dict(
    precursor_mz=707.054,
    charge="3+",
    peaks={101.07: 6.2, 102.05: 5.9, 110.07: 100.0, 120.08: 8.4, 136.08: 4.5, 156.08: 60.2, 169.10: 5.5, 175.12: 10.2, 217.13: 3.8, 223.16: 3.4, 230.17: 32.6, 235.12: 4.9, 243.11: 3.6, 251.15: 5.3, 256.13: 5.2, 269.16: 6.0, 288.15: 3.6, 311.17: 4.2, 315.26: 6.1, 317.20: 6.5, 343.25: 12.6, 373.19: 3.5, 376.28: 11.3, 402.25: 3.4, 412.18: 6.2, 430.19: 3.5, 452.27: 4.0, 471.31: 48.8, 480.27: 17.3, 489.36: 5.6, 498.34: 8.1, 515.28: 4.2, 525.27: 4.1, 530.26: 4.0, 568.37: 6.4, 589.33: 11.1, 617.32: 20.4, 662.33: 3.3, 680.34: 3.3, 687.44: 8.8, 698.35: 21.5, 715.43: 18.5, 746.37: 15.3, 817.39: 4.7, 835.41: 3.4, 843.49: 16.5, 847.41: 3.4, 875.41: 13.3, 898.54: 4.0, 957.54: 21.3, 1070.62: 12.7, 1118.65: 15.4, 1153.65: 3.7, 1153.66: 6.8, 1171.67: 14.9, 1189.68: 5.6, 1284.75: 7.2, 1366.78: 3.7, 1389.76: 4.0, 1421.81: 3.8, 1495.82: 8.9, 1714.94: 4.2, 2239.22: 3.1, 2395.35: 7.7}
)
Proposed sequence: [TMT6plex]-IQPFQNLTLHPASSSLH, probability 99%
PTMs: a TMT 6/10/11-plex tag on the N-terminus | Formula: C93[13C]4H152N25[15N]O27 | Share of listed intensity explained: 67% | Protein match: Branched-chain-amino-acid aminotransferase, mitochondrial (BCAT2, O15382) | Neutral mass: 2118.140 Da | Order not shown by the fragments: P11-A12
Ions assigned:
| m/z | ion |
|---|---|
| 101.07 | Imm-Q |
| 110.07 | Imm-H |
| 120.08 | Imm-F |
| 156.08 | y1 |
| 169.10 | internal PA |
| 230.17 | cleaved tag |
| 235.12 | internal HP |
| 243.11 | internal QN |
| 251.15 | y2-H2O |
| 256.13 | internal PAS |
| 269.16 | y2 |
| 315.26 | a1 |
| 343.25 | b1 |
| 373.19 | internal QPF |
| 430.19 | internal PASSS |
| 471.31 | b2 |
| 525.27 | y10++ |
| 530.26 | y5 |
| 568.37 | b3 |
| 680.34 | y7-H2O |
| 687.44 | a4 |
| 698.35 | y7 |
| 715.43 | b4 |
| 817.39 | y8-H2O |
| 835.41 | y8 |
| 843.49 | b5 |
| 957.54 | b6 |
| 1070.62 | b7 |
| 1153.66 | b8-H2O |
| 1171.67 | b8 |
| 1284.75 | b9 |
| 1421.81 | b10 |

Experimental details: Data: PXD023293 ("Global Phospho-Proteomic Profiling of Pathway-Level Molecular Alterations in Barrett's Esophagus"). Sample source (organism): Homo sapiens. Digest: trypsin. The measurements were made on Q Exactive HF-X. Fragment peaks have been charge-reduced to 1+ wherever their charge could be determined.